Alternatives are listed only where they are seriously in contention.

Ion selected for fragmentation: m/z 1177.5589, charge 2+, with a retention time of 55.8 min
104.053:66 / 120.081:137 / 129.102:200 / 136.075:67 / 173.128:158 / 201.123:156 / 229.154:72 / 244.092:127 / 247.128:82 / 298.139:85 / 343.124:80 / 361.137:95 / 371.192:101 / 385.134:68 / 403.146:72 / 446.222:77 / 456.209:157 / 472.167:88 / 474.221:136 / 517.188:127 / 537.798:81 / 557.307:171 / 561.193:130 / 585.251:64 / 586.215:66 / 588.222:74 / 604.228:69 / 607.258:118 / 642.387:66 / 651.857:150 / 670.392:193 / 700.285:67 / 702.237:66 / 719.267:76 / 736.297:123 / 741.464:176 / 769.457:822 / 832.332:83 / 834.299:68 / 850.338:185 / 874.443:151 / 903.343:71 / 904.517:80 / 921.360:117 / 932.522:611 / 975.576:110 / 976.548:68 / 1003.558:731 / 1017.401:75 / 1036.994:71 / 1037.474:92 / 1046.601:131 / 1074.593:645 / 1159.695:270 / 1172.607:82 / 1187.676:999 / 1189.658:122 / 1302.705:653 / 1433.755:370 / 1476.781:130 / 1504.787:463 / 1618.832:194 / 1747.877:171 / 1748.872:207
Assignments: b11 at 1187.676, b7 at 769.457, b9 at 1003.558, b12 at 1302.705, b10 at 1074.593, b8 at 932.522, b14 at 1504.787, b13 at 1433.755, b16 isotope at 1748.872, b15 at 1618.832, b6 at 670.392, y8 at 850.338, a7 at 741.464, b16 at 1747.877, b5 at 557.307, a2 at 173.128, b2 at 201.123, b16^2 at 874.443, b12^2 at 651.857, a10 at 1046.601, a14 at 1476.781, NE internal at 244.092, y7 at 736.297, y6 at 607.258, AAID internal at 371.192, GTDS internal at 361.137, y8-18 at 832.332, y2 at 247.128, EGTD internal at 403.146, imm. Y at 136.075, imm. M at 104.053
Top candidate: SLAERIVYAAIDMANEGTDSID
How sure: high, 99%
Molecular formula: C99H160N26O38S
Calculated monoisotopic mass: 2353.1108 Da
Error: -3.2 ppm
Explained intensity: 72%
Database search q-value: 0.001
Protein: Small ribosomal subunit protein uS7 (rpsG, B2UMU3)
Species: Akkermansia muciniphila
Order not shown by the fragments: S1-L2, A3-R5, G17-S20, I21-D22

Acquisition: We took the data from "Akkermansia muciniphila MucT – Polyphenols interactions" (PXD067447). The sample derives from Akkermansia muciniphila ATCC BAA-835. The digestion used trypsin. Mass spectrometer Orbitrap Exploris 480, fragmentation HCD.